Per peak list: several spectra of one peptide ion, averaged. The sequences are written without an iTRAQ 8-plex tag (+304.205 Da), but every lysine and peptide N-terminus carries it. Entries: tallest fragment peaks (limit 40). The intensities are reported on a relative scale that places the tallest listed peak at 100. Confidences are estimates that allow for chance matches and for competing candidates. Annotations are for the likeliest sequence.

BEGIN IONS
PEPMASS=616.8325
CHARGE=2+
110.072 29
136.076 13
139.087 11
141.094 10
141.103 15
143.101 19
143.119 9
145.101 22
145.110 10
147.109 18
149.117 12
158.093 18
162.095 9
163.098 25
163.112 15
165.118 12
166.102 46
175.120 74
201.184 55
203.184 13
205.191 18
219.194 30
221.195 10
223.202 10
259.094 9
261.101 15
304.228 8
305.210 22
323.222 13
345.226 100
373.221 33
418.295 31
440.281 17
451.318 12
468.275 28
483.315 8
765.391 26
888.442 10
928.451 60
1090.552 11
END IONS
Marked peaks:
m/z 136.076: Y immonium
m/z 158.093: y(1)-NH3
m/z 175.120: y(1)
m/z 305.210: whole tag
m/z 345.226: y(3)
m/z 440.281: a(1)
m/z 468.275: b(1)
m/z 765.391: y(7)
m/z 888.442: b(5)
Sequence: YFGTDGIR (probable)
Modified residues: only the fixed ones
Molecular formula: C49[13C]7H85N14[15N]O16
Matched intensity: 34%
Backbone bonds with an ion: 3 of 7
Protein match: Phosphoglucosamine mutase (glmM, P31120)
Residues: 6-13
Protein's organism: Escherichia coli
Residues the ladder does not order: F2-D5, G6-I7

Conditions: Sample species: Escherichia coli. The data were collected using HCD fragmentation.